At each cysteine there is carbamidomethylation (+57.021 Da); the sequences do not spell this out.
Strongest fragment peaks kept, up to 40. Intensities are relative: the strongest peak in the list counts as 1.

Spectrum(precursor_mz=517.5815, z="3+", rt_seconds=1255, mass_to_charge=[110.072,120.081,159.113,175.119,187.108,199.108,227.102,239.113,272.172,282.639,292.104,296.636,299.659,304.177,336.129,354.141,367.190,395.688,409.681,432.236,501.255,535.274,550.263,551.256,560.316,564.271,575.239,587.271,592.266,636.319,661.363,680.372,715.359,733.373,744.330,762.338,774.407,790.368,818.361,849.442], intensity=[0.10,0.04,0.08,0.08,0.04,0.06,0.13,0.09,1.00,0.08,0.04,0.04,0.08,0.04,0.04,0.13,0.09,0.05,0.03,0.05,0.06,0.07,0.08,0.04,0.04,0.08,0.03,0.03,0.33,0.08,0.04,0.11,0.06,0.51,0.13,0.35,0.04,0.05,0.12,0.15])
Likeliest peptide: FRQCPEPTSTAEK [0.99]
Mods: only the fixed ones | Elemental formula: C65H103N19O23S | Calculated mass: 1549.7195 Da | Share of listed intensity explained: 35% | Bonds covered: 6 of 12 | Protein match: Probable helicase senataxin (SETX, Q7Z333) | Species: Homo sapiens | Residues whose order the peaks leave open: F1-R2, P5-E6, S9-K13
Assigned peaks:
120.081: Imm-F
296.636: b4++
304.177: b2
367.190: y7++
409.681: b6++
432.236: b3
535.274: y5
564.271: a4
575.239: b4-NH3
587.271: internal-PTSTAE
592.266: b4
636.319: y6
715.359: y7-H2O
733.373: y7
790.368: a6
818.361: b6

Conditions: Source organism: Homo sapiens. Proteins were digested with trypsin. Precursors were fragmented using HCD.